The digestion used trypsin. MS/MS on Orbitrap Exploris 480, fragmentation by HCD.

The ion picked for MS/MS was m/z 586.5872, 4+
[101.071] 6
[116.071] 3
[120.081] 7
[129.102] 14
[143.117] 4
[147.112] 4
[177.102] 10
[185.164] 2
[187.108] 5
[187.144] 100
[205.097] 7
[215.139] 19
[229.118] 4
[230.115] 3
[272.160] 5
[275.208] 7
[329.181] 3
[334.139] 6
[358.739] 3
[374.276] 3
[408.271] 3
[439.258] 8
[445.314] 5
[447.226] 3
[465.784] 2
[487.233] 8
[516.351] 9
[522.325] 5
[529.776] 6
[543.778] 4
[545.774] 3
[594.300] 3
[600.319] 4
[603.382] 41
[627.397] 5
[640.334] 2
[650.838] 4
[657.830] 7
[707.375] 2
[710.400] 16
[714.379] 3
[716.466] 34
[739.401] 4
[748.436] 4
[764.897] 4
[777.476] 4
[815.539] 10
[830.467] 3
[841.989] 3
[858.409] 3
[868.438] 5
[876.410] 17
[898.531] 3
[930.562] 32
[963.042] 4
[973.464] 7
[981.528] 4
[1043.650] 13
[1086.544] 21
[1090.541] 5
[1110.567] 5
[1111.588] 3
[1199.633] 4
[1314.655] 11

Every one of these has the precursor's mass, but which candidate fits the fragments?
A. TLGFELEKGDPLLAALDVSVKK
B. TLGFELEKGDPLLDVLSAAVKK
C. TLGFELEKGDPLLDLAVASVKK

B, which is TLGFELEKGDPLLDVLSAAVKK.

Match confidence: 99%
Peak identities:
| m/z | ion |
|---|---|
| 147.112 | y1 |
| 275.208 | y2 |
| 374.276 | y3 |
| 445.314 | y4 |
| 516.351 | y5 |
| 603.382 | y6 |
| 716.466 | y7 |
| 358.739 | y7^2+ |
| 815.539 | y8 |
| 408.271 | y8^2+ |
| 930.562 | y9 |
| 465.784 | y9^2+ |
| 1043.650 | y10 |
| 522.325 | y10^2+ |
| 627.397 | y12^2+ |
| 841.989 | y16^2+ |
| 898.531 | y17^2+ |
| 963.042 | y18^2+ |
| 710.400 | y20^3+ |
| 215.139 | b2 |
| 272.160 | b3 |
| 1090.541 | b10 |
| 545.774 | b10^2+ |
| 594.300 | b11^2+ |
| 650.838 | b12^2+ |
| 764.897 | b14^2+ |
| 129.102 | y1-18 |
| 187.144 | a2 |
| 177.102 | int(GF-28) |
| 205.097 | int(GF) |
| 229.118 | int(LD) |
| 230.115 | int(SAA) |
| 329.181 | int(SAAV) |
| 334.139 | int(GFE) |
| 439.258 | int(DPLL) |
| 447.226 | int(LGFE) |
| 120.081 | F immonium |